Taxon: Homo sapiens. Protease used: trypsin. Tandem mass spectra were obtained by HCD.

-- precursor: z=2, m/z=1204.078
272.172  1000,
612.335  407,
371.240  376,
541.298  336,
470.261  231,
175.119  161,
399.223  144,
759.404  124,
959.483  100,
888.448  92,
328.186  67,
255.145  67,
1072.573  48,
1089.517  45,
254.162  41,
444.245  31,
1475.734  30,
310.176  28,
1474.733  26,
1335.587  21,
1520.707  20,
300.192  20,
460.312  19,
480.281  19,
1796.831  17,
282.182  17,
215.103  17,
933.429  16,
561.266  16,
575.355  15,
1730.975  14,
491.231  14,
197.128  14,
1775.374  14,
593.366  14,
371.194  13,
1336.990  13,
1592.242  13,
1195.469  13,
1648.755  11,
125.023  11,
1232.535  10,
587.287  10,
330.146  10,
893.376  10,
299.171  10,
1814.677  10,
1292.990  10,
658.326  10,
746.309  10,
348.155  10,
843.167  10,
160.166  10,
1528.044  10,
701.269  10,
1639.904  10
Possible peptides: {"[Acetyl]-ATIAAAAFEALMDGVTC[Carbamidomethyl]WDVPR": "99%"}
Intensity explained: 89%; Source protein: TRPM8 channel-associated factor 2 (TCAF2, A6NFQ2); Protein positions: 2-23; Stretches of unproven order: A1-T2, M12-D13, G14-V15, T16-D19
Explained peaks: y1 175.119 | y2 272.172 | y3 371.240 | y7 933.429 | y9 1089.517 | y11 1335.587 | y14 1648.755 | b2 215.103 | b3 328.186 | b4 399.223 | b5 470.261 | b6 541.298 | b7 612.335 | b8 759.404 | b9 888.448 | b10 959.483 | b11 1072.573 | b15 1474.733 | y2-H2O 254.162 | y2-NH3 255.145 | b3-H2O 310.176 | a3 300.192 | int. VP 197.128 | int. AFE-H2O 330.146 | int. AFE 348.155 | b15 13C 1475.734